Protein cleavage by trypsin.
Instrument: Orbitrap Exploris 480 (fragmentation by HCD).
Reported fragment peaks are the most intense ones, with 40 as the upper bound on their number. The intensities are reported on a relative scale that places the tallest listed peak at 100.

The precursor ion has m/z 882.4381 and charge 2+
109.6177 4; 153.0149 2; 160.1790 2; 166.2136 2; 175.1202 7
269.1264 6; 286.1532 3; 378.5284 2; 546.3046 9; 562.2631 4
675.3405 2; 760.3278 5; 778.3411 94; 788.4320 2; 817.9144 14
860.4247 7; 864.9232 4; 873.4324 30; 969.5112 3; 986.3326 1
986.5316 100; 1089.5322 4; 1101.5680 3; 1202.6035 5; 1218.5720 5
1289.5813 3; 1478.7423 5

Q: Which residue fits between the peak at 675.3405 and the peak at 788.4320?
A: The gap comes to 113.0915. The residue that fits is leucine or isoleucine (L/I), residue mass 113.0841.

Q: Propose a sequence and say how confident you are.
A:
1. ERFETDPTIEAQATR (0.99)

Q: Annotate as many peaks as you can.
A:
y1 +R 175.1202
y5 546.3046
y6 +E 675.3405
y7 +I 788.4320
y9 +PT 986.5316
y10 +D 1101.5680
y11 +T 1202.6035
y13 +FE 1478.7423
y14 2+ +R 817.9144
b2 +ER 286.1532
b4 +FE 562.2631
b6 +TD 778.3411
b9 +PTI 1089.5322
b10 +E 1218.5720
y9-NH3 969.5112
b2-NH3 269.1264
b6-H2O 760.3278
precursor-H2O 2+ 873.4324

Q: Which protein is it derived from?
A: Lipoprotein (C3Y92_19320, A0A4V0YRC0, Solidesulfovibrio carbinolicus), residues 65 to 79.